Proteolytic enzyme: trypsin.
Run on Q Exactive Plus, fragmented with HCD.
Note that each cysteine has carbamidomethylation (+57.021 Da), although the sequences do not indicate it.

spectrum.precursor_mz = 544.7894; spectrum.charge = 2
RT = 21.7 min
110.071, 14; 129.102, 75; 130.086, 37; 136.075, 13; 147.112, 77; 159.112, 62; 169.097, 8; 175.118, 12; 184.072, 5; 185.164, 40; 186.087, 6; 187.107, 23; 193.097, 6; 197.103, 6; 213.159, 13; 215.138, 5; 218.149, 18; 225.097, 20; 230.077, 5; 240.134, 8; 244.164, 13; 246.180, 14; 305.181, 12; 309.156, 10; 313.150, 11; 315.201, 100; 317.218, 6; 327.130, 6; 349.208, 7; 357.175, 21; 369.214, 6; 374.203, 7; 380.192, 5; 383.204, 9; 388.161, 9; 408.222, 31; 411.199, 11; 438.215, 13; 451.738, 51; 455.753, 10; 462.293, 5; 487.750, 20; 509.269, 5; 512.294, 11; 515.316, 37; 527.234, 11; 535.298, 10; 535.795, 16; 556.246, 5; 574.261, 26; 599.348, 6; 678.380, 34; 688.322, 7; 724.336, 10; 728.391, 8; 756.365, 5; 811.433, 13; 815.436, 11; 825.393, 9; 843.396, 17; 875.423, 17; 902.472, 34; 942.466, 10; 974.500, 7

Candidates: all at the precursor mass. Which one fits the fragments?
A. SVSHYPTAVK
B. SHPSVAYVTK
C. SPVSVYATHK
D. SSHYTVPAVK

Answer: A
Matched b and y fragment ions: 14 for A, 3 for B, 2 for C and 5 for D.

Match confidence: 0.99
Fragment matches:
y_1: 147.112
y_2: 246.180
y_3: 317.218
y_5: 515.316
y_6: 678.380
y_7: 815.436
y_7^2: 408.222
y_8: 902.472
y_8^2: 451.738
b_2: 187.107
b_4: 411.199
b_5: 574.261
b_8: 843.396
b_9: 942.466
y_1-H2O: 129.102
y_1-NH3: 130.086
b_2-H2O: 169.097
b_5-H2O: 556.246
b_8-H2O: 825.393
a_2: 159.112
a_4: 383.204
int SH-CO: 197.103
int SH: 225.097
int PTAV: 369.214
int SHY: 388.161
H immonium: 110.071
Y immonium: 136.075